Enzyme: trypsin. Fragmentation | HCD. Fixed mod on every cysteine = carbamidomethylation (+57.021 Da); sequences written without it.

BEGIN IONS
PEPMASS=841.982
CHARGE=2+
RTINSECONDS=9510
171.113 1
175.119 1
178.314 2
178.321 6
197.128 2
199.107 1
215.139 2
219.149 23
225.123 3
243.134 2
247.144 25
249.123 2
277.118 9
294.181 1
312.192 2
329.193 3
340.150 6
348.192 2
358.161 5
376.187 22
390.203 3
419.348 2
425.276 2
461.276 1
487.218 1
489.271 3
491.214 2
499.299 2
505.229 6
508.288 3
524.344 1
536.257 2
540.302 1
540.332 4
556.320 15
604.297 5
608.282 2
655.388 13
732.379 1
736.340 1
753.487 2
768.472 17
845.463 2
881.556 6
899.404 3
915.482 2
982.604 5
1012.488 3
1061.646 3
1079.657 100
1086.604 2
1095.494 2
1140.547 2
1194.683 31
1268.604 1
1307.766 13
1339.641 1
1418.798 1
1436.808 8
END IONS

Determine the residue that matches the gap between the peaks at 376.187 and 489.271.
The spacing of 113.084 matches leucine or isoleucine (L/I), whose residue mass is 113.084.

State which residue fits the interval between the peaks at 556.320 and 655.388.
Subtraction gives 99.068, which matches the residue mass of valine (V) (99.068).

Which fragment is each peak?
y1 +R at 175.119, y3 +GP at 329.193, y5 +GL at 499.299, y6 +G at 556.320, y7 +V at 655.388, y8 +L at 768.472, y9 +L at 881.556, y10 +T at 982.604, y11 +P at 1079.657, y11 2+ at 540.332, y12 +D at 1194.683, y13 +L at 1307.766, y14 +E at 1436.808, b2 +VF at 247.144, b3 +E at 376.187, b4 +L at 489.271, b5 +D at 604.297, b8 +PTL at 915.482, y11-H2O at 1061.646, y14-H2O at 1418.798, a2 at 219.149, a3 at 348.192, a4 at 461.276, int GL at 171.113, int TL-H2O at 197.128, int PT at 199.107, int TL at 215.139, int EL-H2O at 225.123, int EL at 243.134, int FE-CO at 249.123, int FE at 277.118, int PTL-H2O at 294.181, int PTL at 312.192, int ELD-H2O at 340.150, int ELD at 358.161, int FEL at 390.203, int PTLL at 425.276, int FELD at 505.229, int PTLLV at 524.344

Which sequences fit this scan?
VFELDPTLLVGGLGPR, probability 99%

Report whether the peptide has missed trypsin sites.
No site was missed.

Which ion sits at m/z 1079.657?
m/z 1079.657 is due to y11, that is, the last 11 residues (PTLLVGGLGPR), charge 1+.